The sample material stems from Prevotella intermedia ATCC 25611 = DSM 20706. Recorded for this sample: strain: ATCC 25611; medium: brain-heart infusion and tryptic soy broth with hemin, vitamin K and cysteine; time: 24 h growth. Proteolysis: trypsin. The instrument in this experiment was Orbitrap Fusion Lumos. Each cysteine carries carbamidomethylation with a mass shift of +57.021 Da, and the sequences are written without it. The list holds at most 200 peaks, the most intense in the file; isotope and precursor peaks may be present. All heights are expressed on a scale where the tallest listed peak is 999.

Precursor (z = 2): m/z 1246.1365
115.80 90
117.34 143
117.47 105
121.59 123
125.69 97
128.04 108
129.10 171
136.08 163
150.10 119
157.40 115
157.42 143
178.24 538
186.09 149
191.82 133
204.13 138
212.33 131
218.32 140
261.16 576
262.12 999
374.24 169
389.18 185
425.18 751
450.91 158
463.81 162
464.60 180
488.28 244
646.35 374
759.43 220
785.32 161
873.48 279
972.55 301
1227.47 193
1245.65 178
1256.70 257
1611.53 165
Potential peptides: {"FNYIYNKYEGNIVNISANIGGK": "very high"}
Precursor mass error: +1.7 ppm | Explained intensity: 59% | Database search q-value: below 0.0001 | Measured neutral mass: 2490.258 Da | Order taken from the database: F1-N2, I4-E9, G10-I12, S16-A17, G21-K22
Peak assignments: 129.10 y1-H2O+, 136.08 imm Y, 186.09 int. AN, 204.13 y2+, 261.16 y3+, 262.12 b2+, 374.24 y4+, 425.18 b3+, 488.28 y5+, 646.35 y7+, 759.43 y8+, 873.48 y9+, 972.55 y10+, 1256.70 y13+